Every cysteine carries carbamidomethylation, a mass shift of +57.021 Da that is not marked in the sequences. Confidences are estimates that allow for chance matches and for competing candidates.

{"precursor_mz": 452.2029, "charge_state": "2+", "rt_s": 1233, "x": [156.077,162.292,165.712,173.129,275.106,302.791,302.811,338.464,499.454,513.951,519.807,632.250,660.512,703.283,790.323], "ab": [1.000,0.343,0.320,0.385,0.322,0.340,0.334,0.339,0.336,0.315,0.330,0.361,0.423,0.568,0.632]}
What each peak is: 156.077 (y1+) | 632.250 (y6+) | 703.283 (y7+) | 790.323 (y8+) | 173.129 (a2+)
Hits:
#1 LSAGNSSMH [99%]
Share of listed intensity explained: 46% | Cleavages seen: 4 of 8 | From protein: HECT-type E3 ubiquitin transferase (LOC113492745, A0A7E5VD20) | Location: 2113-2121 | Protein's organism: Trichoplusia ni | Observed mass: 902.391 Da | Residues whose order the peaks leave open: G4-M8

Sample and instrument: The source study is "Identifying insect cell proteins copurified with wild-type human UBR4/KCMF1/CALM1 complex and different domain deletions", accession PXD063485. This sample is of Trichoplusia ni origin. Recorded for this sample: strain: High Five cells; material: purified recombinant human UBR4/KCMF1/CALM1 complex with copurified insect proteins; extract: HisTrap affinity and size-exclusion purification. Proteins were subjected to digestion with Asp-N. Spectra from Orbitrap Exploris 480, fragmentation method HCD.